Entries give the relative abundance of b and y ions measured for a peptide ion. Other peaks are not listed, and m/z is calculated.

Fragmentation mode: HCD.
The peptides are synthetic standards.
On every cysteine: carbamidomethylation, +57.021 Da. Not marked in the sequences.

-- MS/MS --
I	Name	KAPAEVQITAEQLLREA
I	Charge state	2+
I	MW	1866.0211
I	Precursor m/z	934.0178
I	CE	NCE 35
mz | Abund | Annotation
:-: | :-: | :-:
200.139 | 17 | b2
297.192 | 2 | b3
368.229 | 6 | b4
375.199 | 29 | y3
488.283 | 19 | y4
497.272 | 17 | b5
569.809 | 1 | b11 2+
596.340 | 13 | b6
601.367 | 14 | y5
724.399 | 7 | b7
729.425 | 31 | y6
824.973 | 2 | b15 2+
834.452 | 30 | y15 2+
837.483 | 6 | b8
858.468 | 21 | y7
869.970 | 5 | y16 2+
929.505 | 39 | y8
938.531 | 2 | b9
1009.568 | 2 | b10
1030.553 | 100 | y9
1138.610 | 2 | b11
1143.637 | 54 | y10
1266.669 | 1 | b12
1271.695 | 61 | y11
1370.764 | 26 | y12
1499.806 | 7 | y13
1570.844 | 2 | y14

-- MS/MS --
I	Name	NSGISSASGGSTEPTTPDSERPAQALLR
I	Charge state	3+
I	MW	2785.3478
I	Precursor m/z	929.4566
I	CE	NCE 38
mz | Abund | Annotation
:-: | :-: | :-:
175.119 | 43 | y1
202.082 | 100 | b2
259.104 | 56 | b3
288.203 | 3 | y2
384.740 | 1 | y7 2+
401.287 | 4 | y3
459.220 | 2 | b5
462.791 | 8 | y8 2+
472.324 | 5 | y4
570.828 | 60 | y10 2+
600.383 | 3 | y5
617.289 | 2 | b7
628.341 | 1 | y11 2+
671.420 | 1 | y6
676.868 | 18 | y12 2+
727.392 | 5 | y13 2+
768.473 | 32 | y7
777.915 | 2 | y14 2+
826.442 | 55 | y15 2+
890.963 | 7 | y16 2+
924.574 | 5 | y8
941.487 | 5 | y17 2+
985.003 | 6 | y18 2+
1013.514 | 8 | y19 2+
1042.024 | 20 | y20 2+
1085.540 | 21 | y21 2+
1121.059 | 11 | y22 2+
1140.648 | 9 | y10
1164.575 | 9 | y23 2+
1208.091 | 22 | y24 2+
1264.633 | 1 | y25 2+
1293.144 | 1 | y26 2+
1352.728 | 1 | y12
1651.876 | 1 | y15

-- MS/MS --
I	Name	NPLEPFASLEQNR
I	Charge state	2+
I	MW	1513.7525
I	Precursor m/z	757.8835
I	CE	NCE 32
mz | Abund | Annotation
:-: | :-: | :-:
175.119 | 2 | y1
212.103 | 15 | b2
289.162 | 1 | y2
325.187 | 25 | b3
409.212 | 2 | y7 2+
417.220 | 4 | y3
454.230 | 15 | b4
531.272 | 5 | y9 2+
546.263 | 4 | y4
551.282 | 1 | b5
595.794 | 1 | y10 2+
659.347 | 3 | y5
700.862 | 1 | y12 2+
746.379 | 9 | y6
817.416 | 8 | y7
856.420 | 1 | b8
964.485 | 5 | y8
1061.537 | 100 | y9
1190.580 | 17 | y10
1303.664 | 4 | y11

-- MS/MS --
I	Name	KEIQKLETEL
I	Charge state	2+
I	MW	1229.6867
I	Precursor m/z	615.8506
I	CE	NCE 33
mz | Abund | Annotation
:-: | :-: | :-:
132.102 | 60 | y1
258.145 | 41 | b2
261.145 | 28 | y2
362.192 | 42 | y3
370.737 | 11 | b6 2+
371.229 | 67 | b3
435.258 | 15 | b7 2+
485.782 | 37 | b8 2+
499.287 | 71 | b4
550.303 | 91 | b9 2+
604.319 | 10 | y5
627.382 | 63 | b5
732.414 | 94 | y6
740.466 | 67 | b6
860.472 | 65 | y7
869.509 | 100 | b7
970.557 | 50 | b8
973.556 | 94 | y8
1099.599 | 34 | b9
1102.599 | 70 | y9

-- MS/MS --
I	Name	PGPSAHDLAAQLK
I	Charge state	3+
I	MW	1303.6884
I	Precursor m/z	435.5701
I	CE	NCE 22
mz | Abund | Annotation
:-: | :-: | :-:
147.113 | 8 | y1
155.081 | 23 | b2
260.197 | 4 | y2
274.135 | 28 | b6 2+
322.211 | 1 | y6 2+
331.648 | 49 | b7 2+
388.190 | 18 | b8 2+
388.255 | 2 | y3
410.203 | 8 | b5
423.709 | 10 | b9 2+
448.253 | 7 | y8 2+
459.227 | 3 | b10 2+
459.293 | 10 | y4
483.772 | 4 | y9 2+
523.257 | 12 | b11 2+
527.288 | 4 | y10 2+
530.330 | 23 | y5
547.262 | 2 | b6
575.814 | 71 | y11 2+
579.799 | 2 | b12 2+
604.325 | 100 | y12 2+
643.414 | 16 | y6
662.289 | 3 | b7
758.441 | 19 | y7
917.448 | 2 | b10
1045.506 | 2 | b11

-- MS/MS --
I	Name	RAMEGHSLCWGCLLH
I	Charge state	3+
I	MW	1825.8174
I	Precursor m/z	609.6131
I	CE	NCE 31
mz | Abund | Annotation
:-: | :-: | :-:
156.077 | 100 | y1
269.161 | 17 | y2
341.658 | 40 | b6 2+
359.186 | 1 | b3
382.245 | 4 | y3
385.174 | 57 | b7 2+
441.716 | 9 | b8 2+
473.207 | 5 | y7 2+
488.229 | 10 | b4
521.732 | 26 | b9 2+
542.276 | 5 | y4
545.250 | 24 | b5
573.265 | 2 | y9 2+
599.297 | 21 | y5
614.771 | 8 | b10 2+
641.795 | 1 | y10 2+
643.282 | 13 | b11 2+
670.305 | 3 | y11 2+
682.309 | 21 | b6
723.297 | 41 | b12 2+
734.827 | 10 | y12 2+
769.341 | 8 | b7
779.839 | 16 | b13 2+
785.376 | 22 | y6
836.381 | 9 | b14 2+
882.425 | 10 | b8
945.407 | 21 | y7
1042.456 | 5 | b9
1058.491 | 8 | y8
1145.523 | 7 | y9
1285.557 | 1 | b11